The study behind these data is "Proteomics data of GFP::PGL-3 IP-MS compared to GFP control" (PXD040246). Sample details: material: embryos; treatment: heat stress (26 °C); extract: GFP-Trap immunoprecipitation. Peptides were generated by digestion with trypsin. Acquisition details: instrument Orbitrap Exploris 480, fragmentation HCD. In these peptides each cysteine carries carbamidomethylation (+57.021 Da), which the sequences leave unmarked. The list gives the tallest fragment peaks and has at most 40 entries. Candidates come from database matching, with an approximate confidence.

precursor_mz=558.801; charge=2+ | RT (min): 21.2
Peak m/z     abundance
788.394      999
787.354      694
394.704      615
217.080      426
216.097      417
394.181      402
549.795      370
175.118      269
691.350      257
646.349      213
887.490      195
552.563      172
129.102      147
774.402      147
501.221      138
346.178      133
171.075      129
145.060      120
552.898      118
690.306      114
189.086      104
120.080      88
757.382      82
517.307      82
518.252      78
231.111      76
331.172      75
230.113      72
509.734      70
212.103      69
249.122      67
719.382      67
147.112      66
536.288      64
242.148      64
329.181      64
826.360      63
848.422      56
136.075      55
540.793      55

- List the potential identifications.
  QTLQETIQR
ID confidence: very likely
Other candidates: none found

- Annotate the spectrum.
    175.118 y1 +R
  517.307 y4 +TIQ
  646.349 y5 +E
  774.402 y6 +Q
  887.490 y7 +L
  230.113 b2 +QT
  757.382 y6-NH3
  212.103 b2-H2O
  549.795 precursor-H2O++

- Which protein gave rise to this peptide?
  Phorbol-ester/DAG-type domain-containing protein (citk-2, Q21025), residues 131 to 139.